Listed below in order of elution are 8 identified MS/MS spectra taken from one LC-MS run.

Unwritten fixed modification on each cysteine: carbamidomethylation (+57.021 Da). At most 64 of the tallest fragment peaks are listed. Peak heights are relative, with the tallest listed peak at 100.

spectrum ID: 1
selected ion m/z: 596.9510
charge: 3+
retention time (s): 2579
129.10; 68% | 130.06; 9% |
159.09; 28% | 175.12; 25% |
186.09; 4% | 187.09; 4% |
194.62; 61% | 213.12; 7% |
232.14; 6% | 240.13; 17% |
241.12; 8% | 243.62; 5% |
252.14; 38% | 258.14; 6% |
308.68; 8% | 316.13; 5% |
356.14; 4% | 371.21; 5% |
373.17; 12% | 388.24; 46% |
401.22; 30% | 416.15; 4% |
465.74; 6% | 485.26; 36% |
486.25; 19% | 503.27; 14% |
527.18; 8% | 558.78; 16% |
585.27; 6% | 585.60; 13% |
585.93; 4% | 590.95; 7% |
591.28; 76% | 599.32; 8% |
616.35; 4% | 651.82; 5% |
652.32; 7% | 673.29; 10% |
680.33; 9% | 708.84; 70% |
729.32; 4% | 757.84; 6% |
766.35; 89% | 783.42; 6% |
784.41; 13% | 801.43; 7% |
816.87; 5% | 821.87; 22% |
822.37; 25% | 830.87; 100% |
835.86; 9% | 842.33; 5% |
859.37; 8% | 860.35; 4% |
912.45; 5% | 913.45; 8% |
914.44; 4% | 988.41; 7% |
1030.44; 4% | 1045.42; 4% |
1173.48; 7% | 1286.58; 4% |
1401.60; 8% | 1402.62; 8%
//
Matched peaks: 175.12 is y(1); 388.24 is y(3); 194.62 is y(3)++; 503.27 is y(4); 252.14 is y(4)++; 616.35 is y(5); 308.68 is y(5)++; 801.43 is y(7); 401.22 is y(7)++; 465.74 is y(8)++; 558.78 is y(9)++; 651.82 is y(10)++; 680.33 is y(11)++; 708.84 is y(12)++; 766.35 is y(13)++; 830.87 is y(14)++; 258.14 is b(2); 373.17 is b(3); 673.29 is b(6); 859.37 is b(7); 988.41 is b(8); 1045.42 is b(9); 1173.48 is b(10); 1286.58 is b(11); 1401.60 is b(12); 371.21 is y(3)-NH3; 485.26 is y(4)-H2O; 243.62 is y(4)-NH3++; 599.32 is y(5)-NH3; 784.41 is y(7)-NH3; 912.45 is y(8)-H2O; 913.45 is y(8)-NH3; 757.84 is y(13)-NH3++; 821.87 is y(14)-H2O++; 822.37 is y(14)-NH3++; 240.13 is b(2)-H2O; 241.12 is b(2)-NH3; 356.14 is b(3)-NH3; 590.95 is p-H2O+++; 591.28 is p-NH3+++; 186.09 is int GQ; 316.13 is int WE; 416.15 is int DGGW; 159.09 is imm(W); 652.32 is y(10)++ M+1
Candidate: KEDGGWWEGQIN[+0.9840]GRR (0.99)

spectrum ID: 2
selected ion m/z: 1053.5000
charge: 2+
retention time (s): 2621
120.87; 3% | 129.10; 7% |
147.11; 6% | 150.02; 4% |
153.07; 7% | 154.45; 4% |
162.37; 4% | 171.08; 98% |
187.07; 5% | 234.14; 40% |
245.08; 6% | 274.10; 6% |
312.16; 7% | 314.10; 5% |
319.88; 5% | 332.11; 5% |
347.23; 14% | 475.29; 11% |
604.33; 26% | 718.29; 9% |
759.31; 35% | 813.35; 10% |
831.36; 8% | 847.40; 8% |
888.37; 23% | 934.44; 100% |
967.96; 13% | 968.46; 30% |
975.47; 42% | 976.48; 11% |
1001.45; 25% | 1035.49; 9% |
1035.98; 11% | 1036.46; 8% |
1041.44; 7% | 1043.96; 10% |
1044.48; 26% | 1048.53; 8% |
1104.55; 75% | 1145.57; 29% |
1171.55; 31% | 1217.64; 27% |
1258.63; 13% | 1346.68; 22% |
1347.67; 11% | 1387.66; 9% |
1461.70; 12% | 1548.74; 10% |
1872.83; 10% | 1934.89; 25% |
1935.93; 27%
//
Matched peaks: 147.11 is y(1); 234.14 is y(2); 347.23 is y(3); 475.29 is y(4); 604.33 is y(5); 847.40 is y(7); 934.44 is y(8); 1104.55 is y(10); 1217.64 is y(11); 1346.68 is y(12); 1461.70 is y(13); 1548.74 is y(14); 1934.89 is y(18); 967.96 is y(18)++; 1872.83 is b(17); 129.10 is y(1)-H2O; 1041.44 is b(10)-H2O; 1044.48 is p-H2O++; 187.07 is int GE; 245.08 is int DE; 274.10 is int SGE; 314.10 is int ESD-H2O; 332.11 is int ESD; 968.46 is y(18)++ M+1
Candidate: [+42.0106]-ELSGESDELGISQDEQLSK (0.90)

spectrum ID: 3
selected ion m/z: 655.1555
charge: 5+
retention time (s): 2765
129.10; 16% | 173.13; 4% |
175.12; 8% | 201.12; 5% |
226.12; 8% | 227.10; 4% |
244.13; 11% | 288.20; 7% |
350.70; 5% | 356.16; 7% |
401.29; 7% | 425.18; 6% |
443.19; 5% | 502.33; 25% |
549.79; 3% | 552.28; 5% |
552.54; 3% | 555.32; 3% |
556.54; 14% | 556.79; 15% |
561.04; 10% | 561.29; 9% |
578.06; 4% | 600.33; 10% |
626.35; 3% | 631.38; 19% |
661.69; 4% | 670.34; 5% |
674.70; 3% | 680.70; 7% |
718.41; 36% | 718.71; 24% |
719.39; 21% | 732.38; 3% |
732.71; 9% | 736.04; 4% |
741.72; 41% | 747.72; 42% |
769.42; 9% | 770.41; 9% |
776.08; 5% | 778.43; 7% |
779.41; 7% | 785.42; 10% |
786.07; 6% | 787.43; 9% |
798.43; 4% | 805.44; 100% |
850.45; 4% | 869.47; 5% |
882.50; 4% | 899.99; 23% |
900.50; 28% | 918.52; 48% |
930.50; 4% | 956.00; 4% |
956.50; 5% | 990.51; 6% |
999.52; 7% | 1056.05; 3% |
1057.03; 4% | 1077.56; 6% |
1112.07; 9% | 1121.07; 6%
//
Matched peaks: 175.12 is y(1); 288.20 is y(2); 401.29 is y(3); 502.33 is y(4); 631.38 is y(5); 718.41 is y(6); 805.44 is y(7); 918.52 is y(8); 769.42 is y(21)+++; 244.13 is b(2); 555.32 is b(5); 670.34 is b(6); 798.43 is b(7); 869.47 is b(8); 850.45 is b(15)++; 899.99 is b(16)++; 600.33 is b(16)+++; 661.69 is b(18)+++; 680.70 is b(19)+++; 1077.56 is b(20)++; 718.71 is b(20)+++; 1121.07 is b(21)++; 747.72 is b(21)+++; 785.42 is b(22)+++; 350.70 is y(6)-H2O++; 787.43 is y(7)-H2O; 226.12 is b(2)-H2O; 227.10 is b(2)-NH3; 1112.07 is b(21)-H2O++; 173.13 is int SL-CO; 201.12 is int SL; 356.16 is int PSGN; 443.19 is int PSGNS; 626.35 is int PLTN[+0.9840]KA; 900.50 is b(16)++ M+1
Candidate: KDPLTN[+0.9840]KAPEKPLHEVPSGNSLLSSETILR (0.99)

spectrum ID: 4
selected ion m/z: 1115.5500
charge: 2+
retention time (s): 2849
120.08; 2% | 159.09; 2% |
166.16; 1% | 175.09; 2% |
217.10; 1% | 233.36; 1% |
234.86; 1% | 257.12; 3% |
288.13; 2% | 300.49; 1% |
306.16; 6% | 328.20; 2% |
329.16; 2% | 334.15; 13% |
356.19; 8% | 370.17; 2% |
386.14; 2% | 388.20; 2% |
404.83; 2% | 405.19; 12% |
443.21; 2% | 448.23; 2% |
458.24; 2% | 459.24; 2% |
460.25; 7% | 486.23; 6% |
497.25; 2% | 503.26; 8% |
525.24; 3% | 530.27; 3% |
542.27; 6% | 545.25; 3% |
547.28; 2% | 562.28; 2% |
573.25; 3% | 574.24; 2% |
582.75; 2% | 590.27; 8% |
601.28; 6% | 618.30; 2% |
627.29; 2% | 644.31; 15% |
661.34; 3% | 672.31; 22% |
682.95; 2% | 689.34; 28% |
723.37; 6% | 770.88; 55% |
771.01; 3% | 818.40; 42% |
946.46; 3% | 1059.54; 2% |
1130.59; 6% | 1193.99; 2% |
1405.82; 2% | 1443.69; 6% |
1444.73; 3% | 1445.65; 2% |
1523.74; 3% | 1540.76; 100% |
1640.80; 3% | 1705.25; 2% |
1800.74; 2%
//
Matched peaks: 460.25 is y(4); 547.28 is y(5); 818.40 is y(8); 946.46 is y(9); 1059.54 is y(10); 530.27 is y(10)++; 1130.59 is y(11); 1443.69 is y(14); 1540.76 is y(15); 770.88 is y(15)++; 334.15 is b(2); 405.19 is b(3); 590.27 is b(5); 689.34 is b(6); 1523.74 is y(15)-NH3; 573.25 is b(5)-NH3; 672.31 is b(6)-NH3; 306.16 is a(2); 661.34 is a(6); 257.12 is int AAN; 329.16 is int WAA; 356.19 is int AANV; 443.21 is int WAAN; 120.08 is imm(F); 159.09 is imm(W)
Candidate: FWAANVPPSEALQPSSSPSTR selected as M+1 (0.90)

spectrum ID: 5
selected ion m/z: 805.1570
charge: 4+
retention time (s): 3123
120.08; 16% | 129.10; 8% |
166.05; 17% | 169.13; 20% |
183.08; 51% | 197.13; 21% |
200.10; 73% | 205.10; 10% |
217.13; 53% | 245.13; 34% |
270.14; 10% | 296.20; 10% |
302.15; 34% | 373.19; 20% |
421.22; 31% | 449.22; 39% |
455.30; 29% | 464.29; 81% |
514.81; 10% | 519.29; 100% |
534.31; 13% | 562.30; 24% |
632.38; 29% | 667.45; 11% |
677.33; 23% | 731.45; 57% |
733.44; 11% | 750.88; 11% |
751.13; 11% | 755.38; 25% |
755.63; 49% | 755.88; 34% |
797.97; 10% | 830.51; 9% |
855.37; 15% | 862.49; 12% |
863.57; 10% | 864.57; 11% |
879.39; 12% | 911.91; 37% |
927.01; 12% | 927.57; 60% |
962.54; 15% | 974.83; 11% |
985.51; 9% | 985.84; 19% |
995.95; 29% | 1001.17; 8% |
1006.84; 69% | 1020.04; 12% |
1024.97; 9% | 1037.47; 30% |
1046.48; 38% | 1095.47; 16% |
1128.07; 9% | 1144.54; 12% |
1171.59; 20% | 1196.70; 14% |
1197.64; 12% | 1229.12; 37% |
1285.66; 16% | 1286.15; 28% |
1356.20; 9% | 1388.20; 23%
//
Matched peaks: 519.29 is y(4); 632.38 is y(5); 731.45 is y(6); 830.51 is y(7); 927.57 is y(8); 464.29 is y(8)++; 514.81 is y(9)++; 1196.70 is y(11); 733.44 is y(13)++; 797.97 is y(14)++; 862.49 is y(15)++; 927.01 is y(16)++; 962.54 is y(17)++; 1020.04 is y(18)++; 1128.07 is y(20)++; 1171.59 is y(21)++; 1229.12 is y(22)++; 1285.66 is y(23)++; 1006.84 is y(27)+++; 755.38 is y(27)++++; 200.10 is b(2); 129.10 is y(1)-H2O; 455.30 is y(4)-CH4SO; 667.45 is y(6)-CH4SO; 863.57 is y(8)-CH4SO; 183.08 is b(2)-NH3; 169.13 is int PV-CO; 197.13 is int PV; 205.10 is int FG; 217.13 is int PF-CO; 245.13 is int PF; 270.14 is int PAT; 296.20 is int PVV; 302.15 is int PFG; 373.19 is int PM[+15.9949]K; 449.22 is int PFGF; 562.30 is int PFGFI; 677.33 is int PFGFID; 120.08 is imm(F); 755.63 is y(27)++++ M+1; 755.88 is y(27)++++ M+2; 864.57 is y(8)-CH4SO M+1
Candidate: AQPFGFIDSDTDAEEERIPATPVVIPM[+15.9949]KK (0.99)

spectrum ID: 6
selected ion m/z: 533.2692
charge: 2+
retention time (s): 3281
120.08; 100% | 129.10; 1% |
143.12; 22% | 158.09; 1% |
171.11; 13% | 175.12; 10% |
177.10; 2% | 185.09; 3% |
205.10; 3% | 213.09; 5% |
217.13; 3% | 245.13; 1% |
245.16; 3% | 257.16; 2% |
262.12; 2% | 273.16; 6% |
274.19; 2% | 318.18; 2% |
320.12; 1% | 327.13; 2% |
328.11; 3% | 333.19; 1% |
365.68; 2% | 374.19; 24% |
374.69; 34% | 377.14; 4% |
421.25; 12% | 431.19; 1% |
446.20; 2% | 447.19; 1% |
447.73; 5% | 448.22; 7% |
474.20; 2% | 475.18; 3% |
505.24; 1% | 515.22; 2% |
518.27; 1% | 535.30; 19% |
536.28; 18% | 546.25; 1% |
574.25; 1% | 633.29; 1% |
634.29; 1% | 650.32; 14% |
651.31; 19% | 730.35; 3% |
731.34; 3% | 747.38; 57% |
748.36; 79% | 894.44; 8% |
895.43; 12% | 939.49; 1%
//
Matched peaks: 175.12 is y(1); 274.19 is y(2); 421.25 is y(3); 536.28 is y(4); 651.31 is y(5); 748.36 is y(6); 374.69 is y(6)++; 895.43 is y(7); 448.22 is y(7)++; 171.11 is b(2); 318.18 is b(3); 158.09 is y(1)-NH3; 257.16 is y(2)-NH3; 518.27 is y(4)-H2O; 633.29 is y(5)-H2O; 634.29 is y(5)-NH3; 730.35 is y(6)-H2O; 731.34 is y(6)-NH3; 365.68 is y(6)-H2O++; 143.12 is a(2); 185.09 is int PD-CO; 213.09 is int PD; 217.13 is int FP-CO; 245.13 is int FP; 475.18 is int FPDN[+0.9840]; 574.25 is int PDN[+0.9840]FV; 120.08 is imm(F)
Candidate: GLFPDN[+0.9840]FVR (0.99)

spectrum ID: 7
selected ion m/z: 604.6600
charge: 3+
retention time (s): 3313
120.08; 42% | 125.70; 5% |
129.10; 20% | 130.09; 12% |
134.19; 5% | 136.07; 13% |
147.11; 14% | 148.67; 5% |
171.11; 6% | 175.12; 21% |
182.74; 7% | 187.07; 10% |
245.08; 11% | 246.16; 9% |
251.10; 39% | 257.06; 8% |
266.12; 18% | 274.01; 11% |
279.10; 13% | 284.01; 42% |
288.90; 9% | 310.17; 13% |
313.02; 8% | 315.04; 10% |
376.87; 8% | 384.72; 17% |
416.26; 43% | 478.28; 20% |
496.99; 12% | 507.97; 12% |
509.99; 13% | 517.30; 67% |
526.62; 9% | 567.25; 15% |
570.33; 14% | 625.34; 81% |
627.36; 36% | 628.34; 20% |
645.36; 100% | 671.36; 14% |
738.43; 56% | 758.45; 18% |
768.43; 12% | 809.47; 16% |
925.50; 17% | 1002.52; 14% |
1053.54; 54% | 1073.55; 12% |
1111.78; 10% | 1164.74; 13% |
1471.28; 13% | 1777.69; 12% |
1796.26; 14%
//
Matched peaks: 175.12 is y(1); 246.16 is y(2); 416.26 is y(4); 517.30 is y(5); 645.36 is y(6); 758.45 is y(7); 1002.52 is y(9); 1073.55 is y(10); 266.12 is b(2); 478.28 is b(4); 625.34 is b(5); 738.43 is b(6); 809.47 is b(7); 1053.54 is b(9); 627.36 is y(6)-H2O; 628.34 is y(6)-NH3; 171.11 is int GL; 187.07 is int AD; 245.08 is int DE; 120.08 is imm(F)
Candidate: HQVLFIADEIQTGLAR selected as M+1 (0.90)

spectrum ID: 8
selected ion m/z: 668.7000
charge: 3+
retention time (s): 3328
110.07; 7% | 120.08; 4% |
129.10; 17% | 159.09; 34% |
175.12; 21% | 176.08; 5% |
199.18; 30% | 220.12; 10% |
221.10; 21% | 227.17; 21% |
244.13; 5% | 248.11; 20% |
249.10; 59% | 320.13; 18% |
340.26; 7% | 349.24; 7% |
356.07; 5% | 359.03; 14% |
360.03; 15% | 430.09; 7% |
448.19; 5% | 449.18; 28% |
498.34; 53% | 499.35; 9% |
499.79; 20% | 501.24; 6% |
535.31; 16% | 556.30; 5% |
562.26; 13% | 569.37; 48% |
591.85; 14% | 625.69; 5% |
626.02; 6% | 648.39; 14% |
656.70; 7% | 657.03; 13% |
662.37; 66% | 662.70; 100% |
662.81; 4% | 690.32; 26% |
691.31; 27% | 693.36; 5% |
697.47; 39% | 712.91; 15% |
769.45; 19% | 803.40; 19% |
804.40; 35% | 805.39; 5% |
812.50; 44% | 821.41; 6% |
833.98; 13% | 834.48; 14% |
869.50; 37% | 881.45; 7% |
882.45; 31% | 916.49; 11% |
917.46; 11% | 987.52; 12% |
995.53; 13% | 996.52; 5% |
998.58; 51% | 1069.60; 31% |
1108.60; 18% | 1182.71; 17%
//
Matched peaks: 175.12 is y(1); 498.34 is y(4); 569.37 is y(5); 697.47 is y(6); 349.24 is y(6)++; 812.50 is y(7); 998.58 is y(8); 499.79 is y(8)++; 1069.60 is y(9); 535.31 is y(9)++; 1182.71 is y(10); 591.85 is y(10)++; 648.39 is y(11)++; 712.91 is y(12)++; 769.45 is y(13)++; 833.98 is y(14)++; 869.50 is y(15)++; 625.69 is y(16)+++; 821.41 is b(7); 248.11 is b(2)-H2O; 249.10 is b(2)-NH3; 320.13 is b(3)-NH3; 448.19 is b(4)-H2O; 449.18 is b(4)-NH3; 562.26 is b(5)-NH3; 690.32 is b(6)-H2O; 691.31 is b(6)-NH3; 803.40 is b(7)-H2O; 916.49 is b(8)-H2O; 987.52 is b(9)-H2O; 662.37 is p-H2O+++; 662.70 is p-NH3+++; 199.18 is int IL-CO; 227.17 is int IL; 244.13 is int DK; 501.24 is int AWDK; 110.07 is imm(H); 159.09 is imm(W); 626.02 is y(16)+++ M+1; 834.48 is y(14)++ M+1
Candidate: QHAEIEILAWDKAPILR selected as M+1 (0.90)

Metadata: The sample under study is from Homo sapiens. Proteins were proteolysed with trypsin. The fragments were produced by HCD.